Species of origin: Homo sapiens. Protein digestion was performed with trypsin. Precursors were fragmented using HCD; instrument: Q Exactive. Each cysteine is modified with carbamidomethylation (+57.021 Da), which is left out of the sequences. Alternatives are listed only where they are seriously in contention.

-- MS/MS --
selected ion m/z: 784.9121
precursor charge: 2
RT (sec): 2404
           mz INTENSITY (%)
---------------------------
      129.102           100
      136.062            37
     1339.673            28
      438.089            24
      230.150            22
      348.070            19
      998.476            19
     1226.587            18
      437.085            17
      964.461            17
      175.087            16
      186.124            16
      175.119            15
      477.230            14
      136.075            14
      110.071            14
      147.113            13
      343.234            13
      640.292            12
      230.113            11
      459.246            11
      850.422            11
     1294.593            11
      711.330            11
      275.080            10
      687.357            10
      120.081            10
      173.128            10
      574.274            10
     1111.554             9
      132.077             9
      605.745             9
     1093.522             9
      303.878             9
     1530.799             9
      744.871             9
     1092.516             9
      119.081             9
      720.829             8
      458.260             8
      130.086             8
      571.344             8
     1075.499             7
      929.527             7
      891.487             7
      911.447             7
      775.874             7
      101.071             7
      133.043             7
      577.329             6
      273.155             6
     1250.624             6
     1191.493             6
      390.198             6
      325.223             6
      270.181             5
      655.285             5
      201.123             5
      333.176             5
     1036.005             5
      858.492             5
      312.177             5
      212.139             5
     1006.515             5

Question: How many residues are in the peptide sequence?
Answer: 15 amino acid residues.

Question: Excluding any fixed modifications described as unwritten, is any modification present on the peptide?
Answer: None.

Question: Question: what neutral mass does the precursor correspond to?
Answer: Computed: 1567.810 Da. Method: (m/z − 1.00728) × 2.

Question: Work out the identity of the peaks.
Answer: y3 (333.176) | y4 (390.198) | y5 (477.230) | y6 (640.292) | y7 (711.330) | y9 (911.447) | y10 (998.476) | y11 (1111.554) | y12 (1226.587) | y13 (1339.673) | b2 (230.150) | b3 (343.234) | b4 (458.260) | b5 (571.344) | b8 (858.492) | b9 (929.527) | b2-H2O (212.139) | b3-H2O (325.223) | int SGK (273.155) | Y immonium (136.075)

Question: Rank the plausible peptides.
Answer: TKLDLSSLAYSGKDA
Match confidence: 0.99

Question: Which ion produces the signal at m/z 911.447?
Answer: m/z 911.447 represents y9, namely the last 9 residues (SLAYSGKDA), charge 1+.

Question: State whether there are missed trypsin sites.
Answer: The peptide has 2, after K2 and K13.

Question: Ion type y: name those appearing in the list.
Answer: y3, y4, y5, y6, y7, y9, y10, y11, y12 and y13.